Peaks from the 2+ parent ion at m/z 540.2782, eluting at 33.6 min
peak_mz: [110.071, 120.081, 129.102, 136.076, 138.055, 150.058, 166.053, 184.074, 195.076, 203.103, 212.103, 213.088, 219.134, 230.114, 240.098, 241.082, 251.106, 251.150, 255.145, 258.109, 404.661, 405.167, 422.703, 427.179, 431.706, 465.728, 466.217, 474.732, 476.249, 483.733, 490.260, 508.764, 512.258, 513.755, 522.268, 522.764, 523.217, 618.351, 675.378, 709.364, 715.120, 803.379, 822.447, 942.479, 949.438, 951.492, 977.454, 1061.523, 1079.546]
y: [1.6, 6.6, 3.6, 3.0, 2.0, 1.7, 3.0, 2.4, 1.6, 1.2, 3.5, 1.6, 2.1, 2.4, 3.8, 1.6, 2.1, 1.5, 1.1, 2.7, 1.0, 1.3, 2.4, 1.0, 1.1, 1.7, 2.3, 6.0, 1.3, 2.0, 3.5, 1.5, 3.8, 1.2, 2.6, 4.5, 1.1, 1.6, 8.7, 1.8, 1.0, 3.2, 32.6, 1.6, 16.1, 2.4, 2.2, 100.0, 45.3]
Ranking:
#1 QEFGKRDSL (99%)
Precursor mass error: +1.0 ppm
Matched intensity: 42%
From protein: 182 kDa tankyrase-1-binding protein (TNKS1BP1, Q9C0C2)
Organism: Homo sapiens
What each peak is: 120.081: immonium F, 219.134: y2, 230.114: a2, 240.098: b2-H2O, 241.082: b2-NH3, 258.109: b2, 422.703: b7-NH3^2+, 465.728: b8-H2O^2+, 466.217: b8-NH3^2+, 474.732: b8^2+, 476.249: y8^2+, 490.260: y4, 618.351: y5, 675.378: y6, 822.447: y7, 951.492: y8, 1079.546: precursor

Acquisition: The biological source of the sample is Homo sapiens. A protease was not used on the sample before the peptides were measured. Which instrument? Orbitrap Ascend.